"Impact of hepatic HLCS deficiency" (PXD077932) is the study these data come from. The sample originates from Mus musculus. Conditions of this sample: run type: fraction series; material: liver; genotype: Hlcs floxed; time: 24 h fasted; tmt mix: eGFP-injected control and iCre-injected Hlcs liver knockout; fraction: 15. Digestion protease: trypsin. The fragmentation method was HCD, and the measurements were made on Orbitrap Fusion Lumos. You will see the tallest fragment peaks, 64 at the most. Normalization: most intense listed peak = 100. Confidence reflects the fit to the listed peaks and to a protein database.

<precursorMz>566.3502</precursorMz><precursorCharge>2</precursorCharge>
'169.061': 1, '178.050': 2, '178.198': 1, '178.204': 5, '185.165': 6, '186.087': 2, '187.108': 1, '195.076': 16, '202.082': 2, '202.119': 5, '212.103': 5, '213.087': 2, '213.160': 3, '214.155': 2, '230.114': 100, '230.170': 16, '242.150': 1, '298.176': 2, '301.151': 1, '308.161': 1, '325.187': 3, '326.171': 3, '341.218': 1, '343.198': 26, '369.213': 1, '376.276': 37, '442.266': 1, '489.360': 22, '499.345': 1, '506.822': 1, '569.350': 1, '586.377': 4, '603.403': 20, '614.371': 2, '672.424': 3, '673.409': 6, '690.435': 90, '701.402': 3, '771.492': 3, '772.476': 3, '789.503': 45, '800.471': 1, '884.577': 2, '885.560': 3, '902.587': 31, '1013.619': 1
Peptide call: TQLVSNLK[TMT6plex], 0.99
Formula: C47[13C]4H91N12[15N]O15 | Precursor error: -0.3 ppm | Explained intensity: 92% | Cleavages seen: 6 of 7 | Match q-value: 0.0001 | Organism: Mus musculus | Residues the ladder does not order: T1-Q2
Peaks accounted for: internal-LV-CO = 185.17, internal-VS = 187.11, internal-SN = 202.08, a2+ = 202.12, b2-H2O+ = 212.10, b2-NH3+ = 213.09, internal-LV = 213.16, internal-QL-CO = 214.16, b2+ = 230.11, cleaved tag = 230.17, internal-QL = 242.15, internal-VSN = 301.15, b3-H2O+ = 325.19, b3-NH3+ = 326.17, internal-QLV = 341.22, b3+ = 343.20, y1+ = 376.28, b4+ = 442.27, y2+ = 489.36, y7-H2O++ = 506.82, y3-NH3+ = 586.38, y3+ = 603.40, y4-H2O+ = 672.42, y4-NH3+ = 673.41, y4+ = 690.44, y5-H2O+ = 771.49, y5-NH3+ = 772.48, y5+ = 789.50, y6-H2O+ = 884.58, y6-NH3+ = 885.56, y6+ = 902.59, y7-NH3+ = 1013.62